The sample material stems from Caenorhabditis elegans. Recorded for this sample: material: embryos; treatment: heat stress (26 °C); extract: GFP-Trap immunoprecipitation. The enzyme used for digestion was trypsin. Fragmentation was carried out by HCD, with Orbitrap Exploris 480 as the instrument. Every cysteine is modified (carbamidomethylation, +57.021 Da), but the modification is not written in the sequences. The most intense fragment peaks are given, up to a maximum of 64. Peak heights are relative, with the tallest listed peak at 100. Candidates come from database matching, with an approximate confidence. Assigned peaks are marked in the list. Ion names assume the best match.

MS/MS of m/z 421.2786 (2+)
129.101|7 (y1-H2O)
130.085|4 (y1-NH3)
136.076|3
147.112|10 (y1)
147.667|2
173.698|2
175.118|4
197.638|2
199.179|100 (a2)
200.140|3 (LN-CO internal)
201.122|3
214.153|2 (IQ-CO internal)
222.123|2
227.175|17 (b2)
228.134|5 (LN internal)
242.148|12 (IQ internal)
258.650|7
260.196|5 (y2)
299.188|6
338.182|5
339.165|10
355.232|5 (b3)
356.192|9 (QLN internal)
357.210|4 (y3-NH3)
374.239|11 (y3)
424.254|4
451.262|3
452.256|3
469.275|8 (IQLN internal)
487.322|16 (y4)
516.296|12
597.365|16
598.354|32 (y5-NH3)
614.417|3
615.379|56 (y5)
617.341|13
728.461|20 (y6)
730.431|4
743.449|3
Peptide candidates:
#1 LIQLNIK (confidence 99%)
Mods: none
Error: -0.8 ppm
Share of listed intensity explained: 75%
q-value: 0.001
Protein match: Hormone-sensitive lipase (hosl-1, Q966P1)
Location: 471-477
Precursor neutral mass: 840.543 Da
Order taken from the database: none